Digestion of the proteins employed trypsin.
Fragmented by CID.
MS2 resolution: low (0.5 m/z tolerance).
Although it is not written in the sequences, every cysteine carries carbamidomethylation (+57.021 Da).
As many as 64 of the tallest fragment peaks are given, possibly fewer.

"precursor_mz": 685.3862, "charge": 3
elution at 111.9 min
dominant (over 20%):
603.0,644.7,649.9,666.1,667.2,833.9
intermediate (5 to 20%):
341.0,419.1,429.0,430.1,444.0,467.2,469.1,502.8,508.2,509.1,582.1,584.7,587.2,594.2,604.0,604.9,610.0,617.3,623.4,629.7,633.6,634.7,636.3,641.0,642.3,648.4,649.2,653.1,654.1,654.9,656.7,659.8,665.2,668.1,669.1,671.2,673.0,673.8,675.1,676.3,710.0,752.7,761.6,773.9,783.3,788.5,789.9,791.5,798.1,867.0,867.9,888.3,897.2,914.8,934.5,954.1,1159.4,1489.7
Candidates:
1. GFAIGSAALVSLALFGAFVSR: 90%
Modified residues: none | Monoisotopic mass: 2053.1360 Da | Explained intensity: 15% | Bond coverage: 9 of 20 | Neutral mass: 2053.137 Da
Fragment ions:
ion	m/z
y4	508.2
y11++	584.7
y6	636.3
b8	675.1
b15++	710.0
y15++	761.6
b17++	773.9
y7	783.3
b9	788.5
y17++	833.9
b19++	897.2